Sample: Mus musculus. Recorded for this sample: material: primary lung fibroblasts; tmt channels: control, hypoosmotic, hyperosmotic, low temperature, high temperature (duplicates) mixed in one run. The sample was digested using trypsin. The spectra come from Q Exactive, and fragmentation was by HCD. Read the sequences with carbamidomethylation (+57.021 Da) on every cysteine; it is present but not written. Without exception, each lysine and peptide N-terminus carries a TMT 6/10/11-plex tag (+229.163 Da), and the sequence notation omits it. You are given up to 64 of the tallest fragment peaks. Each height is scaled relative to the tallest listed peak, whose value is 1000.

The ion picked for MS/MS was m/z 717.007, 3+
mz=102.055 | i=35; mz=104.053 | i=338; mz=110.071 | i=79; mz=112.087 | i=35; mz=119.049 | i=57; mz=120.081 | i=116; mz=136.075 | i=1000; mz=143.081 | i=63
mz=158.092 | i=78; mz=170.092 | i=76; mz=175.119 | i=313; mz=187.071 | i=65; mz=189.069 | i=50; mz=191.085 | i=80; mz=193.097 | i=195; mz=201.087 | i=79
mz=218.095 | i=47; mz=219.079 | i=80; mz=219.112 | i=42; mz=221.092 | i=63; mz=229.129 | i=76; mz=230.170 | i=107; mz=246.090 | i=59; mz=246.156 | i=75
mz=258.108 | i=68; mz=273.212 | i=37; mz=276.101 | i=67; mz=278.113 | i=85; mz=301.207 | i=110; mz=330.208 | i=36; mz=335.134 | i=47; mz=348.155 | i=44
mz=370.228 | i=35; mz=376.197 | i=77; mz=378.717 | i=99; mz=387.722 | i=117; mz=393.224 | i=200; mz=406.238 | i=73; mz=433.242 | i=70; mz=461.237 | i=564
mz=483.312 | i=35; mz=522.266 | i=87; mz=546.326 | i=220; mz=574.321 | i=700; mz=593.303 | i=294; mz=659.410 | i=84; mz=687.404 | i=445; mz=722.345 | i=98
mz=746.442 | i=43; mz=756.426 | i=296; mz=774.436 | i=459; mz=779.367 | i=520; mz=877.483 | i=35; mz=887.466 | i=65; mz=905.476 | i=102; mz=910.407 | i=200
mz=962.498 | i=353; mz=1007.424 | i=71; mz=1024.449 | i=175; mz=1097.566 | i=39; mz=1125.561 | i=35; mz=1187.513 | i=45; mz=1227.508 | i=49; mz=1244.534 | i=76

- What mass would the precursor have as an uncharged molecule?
  First m/z − 1.00728, then × 3: 2147.999 Da.

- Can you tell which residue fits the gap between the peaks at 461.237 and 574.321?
  A residue mass of 113.084, that of leucine or isoleucine (L/I), matches the observed gap of 113.084.

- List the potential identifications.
  ACLISMGYNMGEAEFAR [confident, 99%]

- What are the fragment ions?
  175.119 (y1), 246.156 (y2), 393.224 (y3), 522.266 (y4), 593.303 (y5), 722.345 (y6), 779.367 (y7), 910.407 (y8), 1024.449 (y9), 1187.513 (y10), 1244.534 (y11), 301.207 (b1), 461.237 (b2), 574.321 (b3), 687.404 (b4), 774.436 (b5), 905.476 (b6), 962.498 (b7), 1125.561 (b8), 158.092 (y1-NH3), 229.129 (y2-NH3), 376.197 (y3-NH3), 1007.424 (y9-NH3), 1227.508 (y11-NH3), 756.426 (b5-H2O), 887.466 (b6-H2O), 273.212 (a1), 433.242 (a2), 546.326 (a3), 659.410 (a4), 746.442 (a5), 877.483 (a6), 1097.566 (a8), 187.071 (internal GE), 189.069 (internal MG), 191.085 (internal SM-CO), 193.097 (internal GY-CO), 201.087 (internal EA), 218.095 (internal NM-CO), 219.079 (internal SM), 219.112 (internal FA), 221.092 (internal GY), 246.090 (internal NM), 258.108 (internal GEA), 276.101 (internal SMG), 278.113 (internal YN), 335.134 (internal GYN), 348.155 (internal AEF), 102.055 (imm E), 104.053 (imm M), 112.087 (imm R-NH3), 120.081 (imm F), 136.075 (imm Y), 230.170 (tag ion)